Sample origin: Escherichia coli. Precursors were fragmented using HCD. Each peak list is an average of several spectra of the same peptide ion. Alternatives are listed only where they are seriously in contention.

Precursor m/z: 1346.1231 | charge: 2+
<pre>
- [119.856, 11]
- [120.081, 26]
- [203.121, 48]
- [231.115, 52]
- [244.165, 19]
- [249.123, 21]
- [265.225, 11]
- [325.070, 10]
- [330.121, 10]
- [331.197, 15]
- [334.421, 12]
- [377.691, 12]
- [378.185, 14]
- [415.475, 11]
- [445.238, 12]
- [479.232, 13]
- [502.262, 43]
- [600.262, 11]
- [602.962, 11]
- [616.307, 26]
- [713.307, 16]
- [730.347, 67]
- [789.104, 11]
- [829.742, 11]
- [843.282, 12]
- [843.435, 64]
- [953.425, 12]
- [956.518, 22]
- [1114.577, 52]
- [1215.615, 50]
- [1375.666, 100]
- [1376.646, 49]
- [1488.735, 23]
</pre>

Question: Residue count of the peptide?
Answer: It has 26 residues.

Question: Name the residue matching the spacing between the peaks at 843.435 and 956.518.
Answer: Subtraction gives 113.083, which matches the residue mass of leucine or isoleucine (L/I) (113.084).

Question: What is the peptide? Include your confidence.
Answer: MVFTSSADGGSYIC[+57.0215]TGTLLNNGNSPK 99%

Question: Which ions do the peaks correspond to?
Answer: 120.08 -> immonium F, 203.12 -> a2, 231.12 -> b2, 244.17 -> y2, 249.12 -> int. FT, 331.20 -> y3, 378.19 -> b3, 445.24 -> y4, 479.23 -> b4, 502.26 -> y5, 616.31 -> y6, 713.31 -> y7-NH3, 730.35 -> y7, 843.44 -> y8, 956.52 -> y9, 1114.58 -> y11, 1215.62 -> y12, 1375.67 -> y13, 1488.74 -> y14

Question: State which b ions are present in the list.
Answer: b2, b3 and b4.

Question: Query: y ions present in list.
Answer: y2, y3, y4, y5, y6, y7, y8, y9, y11, y12, y13 and y14.